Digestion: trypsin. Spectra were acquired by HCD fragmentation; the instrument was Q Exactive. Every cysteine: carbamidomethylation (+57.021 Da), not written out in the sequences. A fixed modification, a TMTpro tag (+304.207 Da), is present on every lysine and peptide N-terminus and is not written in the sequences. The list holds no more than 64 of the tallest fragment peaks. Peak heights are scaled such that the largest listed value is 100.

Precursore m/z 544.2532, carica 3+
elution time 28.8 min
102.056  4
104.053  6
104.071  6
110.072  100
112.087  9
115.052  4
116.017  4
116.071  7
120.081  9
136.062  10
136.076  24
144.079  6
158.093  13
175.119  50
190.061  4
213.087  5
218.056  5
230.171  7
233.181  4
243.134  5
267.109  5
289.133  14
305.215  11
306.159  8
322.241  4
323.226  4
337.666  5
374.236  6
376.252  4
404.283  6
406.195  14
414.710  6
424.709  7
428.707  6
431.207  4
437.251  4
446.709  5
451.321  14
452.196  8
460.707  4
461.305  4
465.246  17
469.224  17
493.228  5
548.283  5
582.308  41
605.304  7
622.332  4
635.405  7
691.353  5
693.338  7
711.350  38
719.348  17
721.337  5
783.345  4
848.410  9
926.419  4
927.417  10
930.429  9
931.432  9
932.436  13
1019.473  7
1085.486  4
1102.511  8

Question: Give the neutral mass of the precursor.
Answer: A neutral mass of 1629.738 Da follows from (m/z − 1.00728) × 3.

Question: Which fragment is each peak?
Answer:
175.119  y1+ +R
306.159  y2+ +M
469.224  y3+ +Y
582.308  y4+ +L
711.350  y5+ +E
848.410  y6+ +H
424.709  y6++
1019.473  y8+ +GN
465.246  b1+ +C
783.345  b4+ +M[Oxidation]GN
460.707  b5++ +H
158.093  y1-NH3+
289.133  y2-NH3+
452.196  y3-NH3+
693.338  y5-H2O+
1102.511  y9-CH4SO+
548.283  b2-CH4SO+
605.304  b3-CH4SO+
719.348  b4-CH4SO+
437.251  a1+
243.134  EL internal
267.109  HE internal
406.195  ELY internal
102.056  immonium E
104.053  immonium M
110.072  immonium H
112.087  immonium R-NH3
136.076  immonium Y
305.215  intact tag

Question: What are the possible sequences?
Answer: CM[Oxidation]GNHELYMR, probability 99%

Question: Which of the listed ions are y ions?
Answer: y1, y2, y3, y4, y5, y6 and y8.

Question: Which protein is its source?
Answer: Moesin (MSN, P26038), residues 284 to 293; number of other genes with the same peptide: 2.

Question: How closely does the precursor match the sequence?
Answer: The error is -0.5 ppm relative to the theoretical m/z of 544.2535.

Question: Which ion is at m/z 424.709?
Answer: The peak at m/z 424.709 is assigned to y6++, which represents the last 6 residues (HELYMR), charge 2+.